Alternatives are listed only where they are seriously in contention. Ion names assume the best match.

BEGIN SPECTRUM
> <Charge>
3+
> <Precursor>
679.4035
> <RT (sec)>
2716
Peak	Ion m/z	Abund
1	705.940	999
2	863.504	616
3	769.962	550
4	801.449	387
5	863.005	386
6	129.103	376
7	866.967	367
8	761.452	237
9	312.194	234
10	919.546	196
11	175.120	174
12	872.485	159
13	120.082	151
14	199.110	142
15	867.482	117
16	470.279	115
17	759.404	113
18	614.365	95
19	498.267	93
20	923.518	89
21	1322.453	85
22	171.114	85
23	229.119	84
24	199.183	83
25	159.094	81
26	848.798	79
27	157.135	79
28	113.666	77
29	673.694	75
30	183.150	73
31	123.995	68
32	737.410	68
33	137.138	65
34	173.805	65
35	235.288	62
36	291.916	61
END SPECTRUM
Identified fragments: 175.120 = y1, 705.940 = y13^2+, 769.962 = y14^2+, 863.005 = y15^2+, 919.546 = y16^2+, 199.110 = b2, 312.194 = b3, 498.267 = b4, 761.452 = y14-NH3^2+, 171.114 = a2, 470.279 = a4, 120.082 = imm. F, 159.094 = imm. W, 863.504 = y15^2+ isotope
Sequence: TPLWQPGTLLAGFRLPLR
Match confidence: high, 90%
Other contenders: nothing close
Modified residues: none; Elemental formula: C97H154N26O22; Precursor mass error: +7.6 ppm; Intensity explained: 60%; Cleavages seen: 5 of 17; From protein: Aerobic-type carbon monoxide dehydrogenase, middle subunit CoxM/CutM-like protein (DEACI_0283, A0A8S0X176); Neutral mass: 2035.189 Da

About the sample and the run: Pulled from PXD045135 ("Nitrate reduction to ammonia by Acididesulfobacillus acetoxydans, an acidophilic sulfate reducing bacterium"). Source organism: Acididesulfobacillus acetoxydans. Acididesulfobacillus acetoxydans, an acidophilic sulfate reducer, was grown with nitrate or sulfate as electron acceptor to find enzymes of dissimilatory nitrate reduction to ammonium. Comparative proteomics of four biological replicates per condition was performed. Conditions of this sample: strain: DSM 29876; material: cells; medium: anoxic basal medium with glycerol and yeast extract; time: mid-exponential phase; treatment: sulfate as electron acceptor (20 mM sulfate). The proteins were cleaved with trypsin. Setup: Orbitrap Exploris 480, HCD.